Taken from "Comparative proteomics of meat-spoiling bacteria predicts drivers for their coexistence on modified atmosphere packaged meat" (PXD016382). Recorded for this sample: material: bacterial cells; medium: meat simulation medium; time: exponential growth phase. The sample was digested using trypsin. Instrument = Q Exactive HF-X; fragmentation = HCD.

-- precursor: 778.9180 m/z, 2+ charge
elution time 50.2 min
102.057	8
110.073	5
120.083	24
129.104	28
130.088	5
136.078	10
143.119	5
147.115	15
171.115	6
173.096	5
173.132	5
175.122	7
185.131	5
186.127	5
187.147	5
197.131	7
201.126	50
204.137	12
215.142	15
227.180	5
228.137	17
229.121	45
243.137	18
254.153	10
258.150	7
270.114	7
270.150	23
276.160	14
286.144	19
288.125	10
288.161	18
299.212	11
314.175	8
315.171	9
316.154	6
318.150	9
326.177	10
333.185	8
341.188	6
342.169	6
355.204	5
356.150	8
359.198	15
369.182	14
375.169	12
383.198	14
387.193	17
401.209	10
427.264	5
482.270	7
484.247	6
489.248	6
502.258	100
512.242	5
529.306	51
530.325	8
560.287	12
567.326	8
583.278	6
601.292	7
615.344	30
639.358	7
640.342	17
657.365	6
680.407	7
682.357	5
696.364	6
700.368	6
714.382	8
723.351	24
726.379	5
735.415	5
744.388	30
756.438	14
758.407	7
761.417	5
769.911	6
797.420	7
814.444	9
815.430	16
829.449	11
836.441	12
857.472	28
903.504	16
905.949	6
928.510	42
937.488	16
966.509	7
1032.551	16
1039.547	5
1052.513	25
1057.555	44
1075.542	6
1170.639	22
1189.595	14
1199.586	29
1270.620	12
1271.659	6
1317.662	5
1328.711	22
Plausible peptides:
* VEGTLEAIELPEEK, probability 0.99
Modified residues: none
Elemental formula: C68H113N15O26
Explained intensity: 45%
Bond coverage: 11 of 13
Order not shown by the fragments: V1-E2, P11-E12
Identified fragments: 147.115 = y1+ +K, 276.160 = y2+ +E, 502.258 = y4+ +PE, 615.344 = y5+ +L, 744.388 = y6+ +E, 857.472 = y7+ +I, 928.510 = y8+ +A, 1057.555 = y9+ +E, 1170.639 = y10+ +L, 1328.711 = y12+ +GT, 229.121 = b2+ +VE, 286.144 = b3+ +G, 387.193 = b4+ +T, 129.104 = y1-H2O+, 130.088 = y1-NH3+, 484.247 = y4-H2O+, 726.379 = y6-H2O+, 1039.547 = y9-H2O+, 369.182 = b4-H2O+, 482.270 = b5-H2O+, 201.126 = a2+, 258.150 = a3+, 769.911 = precursor-H2O++, 270.114 = int(EGT-H2O), 288.125 = int(EGT), 314.175 = int(LEA), 356.150 = int(PEE), 401.209 = int(EGTL), 427.264 = int(LEAI), 102.057 = E immonium
Apparently also in the isolation window: SSLAFDTLYAEGQR, 2+, precursor 779.39. Ions: 175.122 = y1+, 288.161 = b3+, 359.198 = b4+, 489.248 = y4+, 560.287 = y5+, 723.351 = y6+, 836.441 = y7+, 937.488 = y8+, 1052.513 = y9+, 1199.586 = y10+, 1270.620 = y11+